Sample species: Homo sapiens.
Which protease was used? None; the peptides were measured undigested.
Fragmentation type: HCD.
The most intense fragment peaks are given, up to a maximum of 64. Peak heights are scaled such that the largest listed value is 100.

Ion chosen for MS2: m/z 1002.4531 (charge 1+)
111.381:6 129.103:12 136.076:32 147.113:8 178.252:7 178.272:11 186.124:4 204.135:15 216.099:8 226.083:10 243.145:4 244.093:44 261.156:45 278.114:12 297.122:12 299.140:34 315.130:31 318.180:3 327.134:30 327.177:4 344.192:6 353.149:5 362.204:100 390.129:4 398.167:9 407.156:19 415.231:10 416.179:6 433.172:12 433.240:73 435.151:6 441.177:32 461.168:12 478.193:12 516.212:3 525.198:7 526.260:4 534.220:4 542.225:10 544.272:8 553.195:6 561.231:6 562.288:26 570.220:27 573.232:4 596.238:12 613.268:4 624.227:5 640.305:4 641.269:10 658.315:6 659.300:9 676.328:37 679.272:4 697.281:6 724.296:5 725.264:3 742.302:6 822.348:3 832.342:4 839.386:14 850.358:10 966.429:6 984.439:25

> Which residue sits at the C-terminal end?
Lysine (K).

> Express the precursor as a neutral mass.
Computed: 1001.446 Da. Method: (m/z − 1.00728) × 1.

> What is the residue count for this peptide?
Number of residues: 9.

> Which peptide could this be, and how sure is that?
YYNEATGGK
Confidence in the match: secure

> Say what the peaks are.
362.204 -> y4, 433.240 -> y5, 261.156 -> y3, 244.093 -> int(NE), 676.328 -> y7, 299.140 -> a2, 136.076 -> Imm-Y, 441.177 -> b3, 315.130 -> int(NEA), 327.134 -> b2, 570.220 -> b4, 562.288 -> y6, 984.439 -> p-H2O, 407.156 -> int(YNE), 204.135 -> y2, 839.386 -> y8, 478.193 -> int(YNEA), 278.114 -> int(YN), 297.122 -> int(NEA-H2O), 129.103 -> y1-H2O, 226.083 -> int(NE-H2O), 542.225 -> a4, 415.231 -> y5-H2O, 659.300 -> y7-NH3, 147.113 -> y1, 544.272 -> y6-H2O, 216.099 -> int(TGG), 553.195 -> b4-NH3, 742.302 -> b6, 344.192 -> y4-H2O, 658.315 -> y7-H2O, 416.179 -> int(NEAT), 624.227 -> b5-NH3, 724.296 -> b6-H2O, 186.124 -> y2-H2O, 243.145 -> y3-H2O